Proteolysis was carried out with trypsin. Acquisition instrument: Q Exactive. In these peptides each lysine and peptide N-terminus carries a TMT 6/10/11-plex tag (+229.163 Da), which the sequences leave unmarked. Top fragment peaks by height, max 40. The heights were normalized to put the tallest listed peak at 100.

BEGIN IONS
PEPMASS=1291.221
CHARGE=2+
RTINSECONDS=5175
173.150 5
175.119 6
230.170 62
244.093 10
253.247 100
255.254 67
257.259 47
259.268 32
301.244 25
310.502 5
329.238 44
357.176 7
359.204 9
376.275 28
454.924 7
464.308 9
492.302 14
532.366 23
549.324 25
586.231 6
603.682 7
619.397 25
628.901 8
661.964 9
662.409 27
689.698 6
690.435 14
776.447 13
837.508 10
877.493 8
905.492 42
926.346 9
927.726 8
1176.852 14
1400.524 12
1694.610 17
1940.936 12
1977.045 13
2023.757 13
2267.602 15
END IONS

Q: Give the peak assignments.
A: cleaved tag at 230.170, a(1) at 301.244, b(1) at 329.238, int LNE at 357.176, y(1) at 376.275, a(2) at 464.308, b(2) at 492.302, y(3) at 532.366, b(3) at 549.324, y(4) at 619.397, b(4) at 662.409, y(5) at 690.435, b(5) at 776.447, y(6) at 837.508, a(6) at 877.493, b(6) at 905.492

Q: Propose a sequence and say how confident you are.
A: VYGLNEIQAGELVEFASGVK, probability 99%

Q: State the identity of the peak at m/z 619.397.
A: m/z 619.397, ion y(4), the last 4 residues (SGVK), charge 1+.

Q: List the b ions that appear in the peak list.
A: b1, b2, b3, b4, b5 and b6.